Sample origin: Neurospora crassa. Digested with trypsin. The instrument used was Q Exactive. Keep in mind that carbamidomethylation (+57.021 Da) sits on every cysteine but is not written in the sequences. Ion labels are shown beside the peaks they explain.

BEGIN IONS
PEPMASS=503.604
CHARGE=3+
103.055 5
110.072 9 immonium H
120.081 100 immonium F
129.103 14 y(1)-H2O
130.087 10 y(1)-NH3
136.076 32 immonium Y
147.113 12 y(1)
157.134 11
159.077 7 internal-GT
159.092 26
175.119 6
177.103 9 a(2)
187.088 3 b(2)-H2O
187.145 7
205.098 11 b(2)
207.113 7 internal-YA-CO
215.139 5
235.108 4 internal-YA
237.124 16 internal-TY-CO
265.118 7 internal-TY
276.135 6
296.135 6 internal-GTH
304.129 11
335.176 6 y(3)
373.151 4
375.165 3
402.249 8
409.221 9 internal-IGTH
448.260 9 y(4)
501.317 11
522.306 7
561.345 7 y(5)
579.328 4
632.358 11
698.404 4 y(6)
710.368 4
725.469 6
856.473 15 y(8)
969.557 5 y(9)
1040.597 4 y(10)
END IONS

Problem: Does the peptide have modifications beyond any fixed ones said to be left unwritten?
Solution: Nope.

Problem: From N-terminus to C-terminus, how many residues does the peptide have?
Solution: 14 residues long.

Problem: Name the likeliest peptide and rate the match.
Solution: {"FGTYAIGTHLLGMK": 0.99}

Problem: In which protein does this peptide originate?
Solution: Pseudouridine synthase TruD/Pus7 (NCU06428, Q7RYY7), residues 349 to 362.

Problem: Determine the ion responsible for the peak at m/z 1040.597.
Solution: It is y(10) at m/z 1040.597: the last 10 residues (AIGTHLLGMK), charge 1+.

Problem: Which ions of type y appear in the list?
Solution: y1, y3, y4, y5, y6, y8, y9 and y10.